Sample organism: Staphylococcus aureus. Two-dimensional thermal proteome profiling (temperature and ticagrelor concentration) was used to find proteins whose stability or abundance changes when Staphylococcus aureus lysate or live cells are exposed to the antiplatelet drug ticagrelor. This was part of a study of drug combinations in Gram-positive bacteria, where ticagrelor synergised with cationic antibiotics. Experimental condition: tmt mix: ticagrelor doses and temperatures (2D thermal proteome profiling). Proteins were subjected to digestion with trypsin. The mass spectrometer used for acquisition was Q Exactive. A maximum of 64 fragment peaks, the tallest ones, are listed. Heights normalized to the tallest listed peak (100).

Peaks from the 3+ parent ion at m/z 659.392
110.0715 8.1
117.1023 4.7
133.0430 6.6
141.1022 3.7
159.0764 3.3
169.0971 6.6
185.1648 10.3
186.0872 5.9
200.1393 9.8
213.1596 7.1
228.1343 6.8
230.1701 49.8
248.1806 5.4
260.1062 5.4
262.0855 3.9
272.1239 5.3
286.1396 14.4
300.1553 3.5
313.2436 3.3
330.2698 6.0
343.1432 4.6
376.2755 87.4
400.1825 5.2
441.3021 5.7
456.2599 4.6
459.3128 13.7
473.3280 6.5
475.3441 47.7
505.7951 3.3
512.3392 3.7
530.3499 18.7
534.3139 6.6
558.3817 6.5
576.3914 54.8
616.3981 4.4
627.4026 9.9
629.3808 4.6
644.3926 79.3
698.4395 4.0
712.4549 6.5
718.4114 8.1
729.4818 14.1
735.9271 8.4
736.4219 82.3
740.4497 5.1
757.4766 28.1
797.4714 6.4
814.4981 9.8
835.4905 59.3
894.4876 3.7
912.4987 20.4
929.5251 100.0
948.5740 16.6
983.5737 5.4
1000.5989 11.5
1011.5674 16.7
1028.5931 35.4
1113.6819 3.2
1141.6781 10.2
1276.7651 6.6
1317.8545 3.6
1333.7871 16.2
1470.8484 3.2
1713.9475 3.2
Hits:
1) K(tmt)TANIGDVIVC(cam)TVK(tmt) [favoured]
2) (tmt)-KTANIGDVIVC(cam)TVK(tmt) [outside chance]
Protein: Large ribosomal subunit protein uL14 (rplN, Q99S31)
Position in protein: 31-44
Precursor neutral mass: 1975.154 Da
Explained peaks, taking the likeliest candidate: y1 at 376.2755; y2 at 475.3441; y3 at 576.3914; y4 at 736.4219; y5 at 835.4905; y6 at 948.5740; b2 at 459.3128; b3 at 530.3499; b4 at 644.3926; b5 at 757.4766; b6 at 814.4981; b7 at 929.5251; b8 at 1028.5931; b9 at 1141.6781; y3-H2O at 558.3817; y4-H2O at 718.4114; b2-H2O at 441.3021; b3-H2O at 512.3392; b5-NH3 at 740.4497; b6-NH3 at 797.4714; b7-NH3 at 912.4987; b7-H2O 2+ at 456.2599; b8-NH3 at 1011.5674; b8-H2O 2+ at 505.7951; a1 at 330.2698; a4 at 616.3981; a5 at 729.4818; a8 at 1000.5989; a9 at 1113.6819; VI-CO internal at 185.1648; AN internal at 186.0872; NI-CO internal at 200.1393; VI internal at 213.1596; NI internal at 228.1343; VC(cam) internal at 260.1062; C(cam)T internal at 262.0855; GDV internal at 272.1239; IGD internal at 286.1396; NIGD internal at 400.1825; immonium C(cam) at 133.0430; cleaved tag at 230.1701